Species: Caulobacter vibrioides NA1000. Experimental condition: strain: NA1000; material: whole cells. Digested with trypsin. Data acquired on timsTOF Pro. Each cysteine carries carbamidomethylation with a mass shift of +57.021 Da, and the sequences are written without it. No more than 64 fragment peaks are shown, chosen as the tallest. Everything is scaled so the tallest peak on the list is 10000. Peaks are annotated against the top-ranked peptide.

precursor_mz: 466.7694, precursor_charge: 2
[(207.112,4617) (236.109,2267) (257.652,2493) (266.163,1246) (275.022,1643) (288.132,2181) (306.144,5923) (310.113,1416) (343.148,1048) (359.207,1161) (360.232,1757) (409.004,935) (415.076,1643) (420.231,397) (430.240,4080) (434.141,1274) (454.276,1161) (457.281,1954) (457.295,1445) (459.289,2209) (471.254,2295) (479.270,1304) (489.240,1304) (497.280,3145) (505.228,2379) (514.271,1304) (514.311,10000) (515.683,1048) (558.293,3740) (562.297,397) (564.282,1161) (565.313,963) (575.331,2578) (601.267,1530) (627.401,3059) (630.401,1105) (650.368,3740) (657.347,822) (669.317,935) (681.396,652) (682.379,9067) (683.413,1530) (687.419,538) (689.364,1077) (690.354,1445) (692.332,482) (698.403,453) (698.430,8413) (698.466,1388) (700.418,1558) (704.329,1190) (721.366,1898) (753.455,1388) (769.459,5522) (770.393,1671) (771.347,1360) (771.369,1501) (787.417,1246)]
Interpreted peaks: 360.232 (y3); 457.295 (y4); 514.311 (y5); 627.401 (y6); 698.430 (y7); 769.459 (y8); 306.144 (b3); 497.280 (y5-NH3); 681.396 (y7-NH3); 288.132 (b3-H2O); 207.112 (a2)
Call: YAALGPGKR
Reliability: very strong, 99%
Calculated monoisotopic mass: 931.5240 Da; Error: +0.3 ppm; Intensity explained: 37%; Bonds covered: 6 of 8; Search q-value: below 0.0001; Protein match: Dimethylallyltransferase/geranyltranstransferase (CCNA_02150, A0A0H3C9P5); Species: Caulobacter vibrioides; Order taken from the database: G7-R9